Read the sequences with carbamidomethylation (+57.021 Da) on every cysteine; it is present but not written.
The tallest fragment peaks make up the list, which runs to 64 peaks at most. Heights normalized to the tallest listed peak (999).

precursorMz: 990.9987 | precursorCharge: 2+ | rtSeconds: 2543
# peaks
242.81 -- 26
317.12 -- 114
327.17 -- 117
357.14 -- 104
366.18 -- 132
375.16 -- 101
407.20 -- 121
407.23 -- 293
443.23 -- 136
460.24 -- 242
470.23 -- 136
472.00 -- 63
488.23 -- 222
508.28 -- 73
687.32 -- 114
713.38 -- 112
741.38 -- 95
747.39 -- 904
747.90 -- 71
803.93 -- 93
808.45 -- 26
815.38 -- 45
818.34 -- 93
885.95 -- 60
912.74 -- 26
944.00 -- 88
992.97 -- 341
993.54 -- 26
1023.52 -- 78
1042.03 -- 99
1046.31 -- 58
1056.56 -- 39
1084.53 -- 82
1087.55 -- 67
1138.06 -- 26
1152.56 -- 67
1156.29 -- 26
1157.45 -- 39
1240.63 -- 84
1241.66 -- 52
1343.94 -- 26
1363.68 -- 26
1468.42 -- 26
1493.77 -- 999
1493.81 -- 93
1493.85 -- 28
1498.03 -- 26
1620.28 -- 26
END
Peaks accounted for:
* 407.23 = y3
* 508.28 = y4
* 1240.63 = y12
* 1493.77 = y15
* 747.39 = y15^2
* 803.93 = y16^2
* 375.16 = b4
* 488.23 = b5
* 741.38 = b8
* 1087.55 = b12
* 357.14 = b4-H2O
* 470.23 = b5-H2O
* 460.24 = a5
* 713.38 = a8
Peptide: GETSIPGVFAAGDATVTPYK
ID confidence: 0.90
Formula: C89H137N21O30 | Mass error: -0.6 ppm | Share of listed intensity explained: 59% | Cleavages seen: 6 of 19 | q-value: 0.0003 | Precursor neutral mass: 1979.983 Da

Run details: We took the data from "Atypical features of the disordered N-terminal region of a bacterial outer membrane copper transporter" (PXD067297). The sample is from Caulobacter vibrioides NA1000. Experimental condition: strain: NA1000; medium: PYE. Digestion: trypsin. Which instrument? timsTOF Pro.